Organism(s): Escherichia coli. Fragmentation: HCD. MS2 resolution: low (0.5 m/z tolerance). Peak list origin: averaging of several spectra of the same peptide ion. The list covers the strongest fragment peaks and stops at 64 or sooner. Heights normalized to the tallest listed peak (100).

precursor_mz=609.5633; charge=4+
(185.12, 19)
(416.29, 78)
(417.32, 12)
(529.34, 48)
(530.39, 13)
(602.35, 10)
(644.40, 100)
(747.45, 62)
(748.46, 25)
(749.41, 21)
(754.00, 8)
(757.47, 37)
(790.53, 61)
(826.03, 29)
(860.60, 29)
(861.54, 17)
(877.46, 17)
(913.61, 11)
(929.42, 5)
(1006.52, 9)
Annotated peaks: 416.29 = y3 +IQR, 529.34 = y4 +I, 644.40 = y5 +D, 757.47 = y6 +L, 913.61 = y8 +GV, 754.00 = y13 2+, 929.42 = b7, 790.53 = b13 2+, 417.32 = y3 iso1, 530.39 = y4 iso1
Top hit: EHYKEELAQHQEGVLDIIQR
Chance of being right: 90%
Protein: Phosphoethanolamine transferase EptA (eptA, P30845); Protein positions: 296-315; Protein's organism: Escherichia coli; Residues the ladder does not order: E1-L7, A8-E12, I18-R20